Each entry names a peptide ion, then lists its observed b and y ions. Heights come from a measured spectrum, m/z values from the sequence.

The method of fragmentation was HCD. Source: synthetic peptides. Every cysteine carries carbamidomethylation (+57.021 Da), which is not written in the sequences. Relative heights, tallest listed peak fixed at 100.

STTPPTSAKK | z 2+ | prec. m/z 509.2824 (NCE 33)
(147.113,18) y1
(189.087,10) b2
(316.192,8) y6++
(364.719,47) y7++
(415.243,8) y8++
(534.325,5) y5
(631.377,41) y6
(728.430,100) y7
(829.478,22) y8

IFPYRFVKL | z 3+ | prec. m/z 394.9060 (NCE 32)
(132.102,52) y1
(260.197,77) y2
(261.160,19) b2
(359.265,4) y3
(413.253,6) y6++
(461.779,96) y7++
(526.308,5) b8++
(535.313,7) y8++
(662.435,25) y5
(825.498,100) y6
(922.551,35) y7

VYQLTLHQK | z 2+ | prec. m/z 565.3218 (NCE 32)
(147.113,93) y1
(263.139,70) b2
(275.171,29) y2
(391.198,51) b3
(412.230,48) y3
(434.256,35) y7++
(504.282,10) b4
(515.788,86) y8++
(525.314,23) y4
(626.362,93) y5
(739.446,100) y6
(867.505,83) y7
(1030.568,17) y8

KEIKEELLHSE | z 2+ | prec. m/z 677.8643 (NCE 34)
(148.060,14) y1
(235.092,30) y2
(258.145,24) b2
(371.229,41) b3
(372.151,100) y3
(435.750,1) b7++
(485.235,19) y4
(492.292,2) b8++
(492.753,8) y8++
(499.324,12) b4
(549.295,8) y9++
(560.822,46) b9++
(598.320,9) y5
(604.338,22) b10++
(613.817,6) y10++
(628.366,4) b5
(727.362,11) y6
(757.409,7) b6
(856.405,20) y7
(870.493,15) b7
(983.577,35) b8
(984.500,24) y8
(1097.584,18) y9
(1120.636,4) b9
(1226.626,9) y10